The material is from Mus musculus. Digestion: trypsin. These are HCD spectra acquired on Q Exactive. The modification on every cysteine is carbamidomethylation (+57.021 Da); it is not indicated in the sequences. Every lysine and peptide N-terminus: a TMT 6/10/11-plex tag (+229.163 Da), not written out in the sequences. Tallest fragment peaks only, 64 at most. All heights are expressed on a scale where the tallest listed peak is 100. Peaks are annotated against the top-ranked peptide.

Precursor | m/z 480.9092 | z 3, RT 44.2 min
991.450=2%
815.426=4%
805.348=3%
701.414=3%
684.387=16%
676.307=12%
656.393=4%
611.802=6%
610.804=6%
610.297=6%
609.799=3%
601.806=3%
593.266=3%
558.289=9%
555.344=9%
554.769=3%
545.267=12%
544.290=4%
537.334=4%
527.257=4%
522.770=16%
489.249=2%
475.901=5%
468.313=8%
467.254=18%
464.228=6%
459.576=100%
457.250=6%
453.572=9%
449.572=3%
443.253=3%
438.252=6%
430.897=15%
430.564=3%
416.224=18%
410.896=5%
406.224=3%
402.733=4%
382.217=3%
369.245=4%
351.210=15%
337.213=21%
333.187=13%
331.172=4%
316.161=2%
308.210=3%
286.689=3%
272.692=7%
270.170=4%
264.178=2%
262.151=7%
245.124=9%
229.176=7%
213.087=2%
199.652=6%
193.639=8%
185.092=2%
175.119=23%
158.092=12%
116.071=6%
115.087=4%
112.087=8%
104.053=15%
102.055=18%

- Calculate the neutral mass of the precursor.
  1439.706 Da = 3 × (m/z − 1.00728).

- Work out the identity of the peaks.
  102.06 E immonium | 104.05 M immonium | 112.09 R-NH3 immonium | 158.09 y1-NH3 | 175.12 y1 | 193.64 b1++ | 245.12 y2-NH3 | 262.15 y2 | 286.69 b3++ | 316.16 y3-NH3 | 333.19 y3 | 351.21 b4++ | 459.58 prec-CH4SO+++ | 464.23 y4 | 468.31 b2-NH3 | 489.25 b6++ | 554.77 b7++ | 555.34 b3-NH3 | 593.27 y5 | 676.31 y6-CH4SO | 684.39 b4-NH3 | 701.41 b4 | 805.35 y7-CH4SO | 991.45 y9-CH4SO

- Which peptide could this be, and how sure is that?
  {"RVSEM[+15.9949]EMASR": 0.99}